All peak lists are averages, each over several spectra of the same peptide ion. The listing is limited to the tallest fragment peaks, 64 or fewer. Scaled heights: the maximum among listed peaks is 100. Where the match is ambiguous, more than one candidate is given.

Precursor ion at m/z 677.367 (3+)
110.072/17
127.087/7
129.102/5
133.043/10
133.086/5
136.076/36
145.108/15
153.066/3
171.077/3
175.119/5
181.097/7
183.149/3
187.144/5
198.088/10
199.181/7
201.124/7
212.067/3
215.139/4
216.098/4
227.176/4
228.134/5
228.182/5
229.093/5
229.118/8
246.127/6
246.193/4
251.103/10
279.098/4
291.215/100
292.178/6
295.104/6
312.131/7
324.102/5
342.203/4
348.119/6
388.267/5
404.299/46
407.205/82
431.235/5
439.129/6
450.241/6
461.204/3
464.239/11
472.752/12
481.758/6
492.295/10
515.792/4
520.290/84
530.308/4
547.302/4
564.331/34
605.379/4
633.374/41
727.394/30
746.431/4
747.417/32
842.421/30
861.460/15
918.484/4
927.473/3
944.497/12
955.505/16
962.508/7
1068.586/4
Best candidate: [iTRAQ4plex]-FDILNNTLIDYC[Carbamidomethyl]IK[iTRAQ4plex]
Certainty: confident
Matched intensity: 81%
Backbone bonds with an ion: 13 of 13
Species: Plasmodium falciparum
Labelled peaks: 133.04: C(cam) immonium; 136.08: Y immonium; 145.11: whole tag; 187.14: int(TL-CO); 198.09: int(NT-H2O); 199.18: int(IL-CO); 201.12: int(DI-CO); 215.14: int(TL); 216.10: int(NT); 227.18: int(IL); 228.13: int(LN); 229.09: int(NN); 229.12: int(DI); 251.10: int(DY-CO); 279.10: int(DY); 291.22: y1; 292.18: b1; 324.10: int(YC[Carbamidomethyl]); 342.20: int(DIL); 404.30: y2; 407.21: b2; 439.13: int(DYC[Carbamidomethyl]); 492.30: a3; 520.29: b3; 547.30: y3-NH3; 564.33: y3; 605.38: a4; 633.37: b4; 727.39: y4; 747.42: b5; 842.42: y5; 861.46: b6; 944.50: b7-H2O; 955.51: y6; 962.51: b7; 1068.59: y7

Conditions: The sample is from Plasmodium falciparum. Dissociation method: HCD.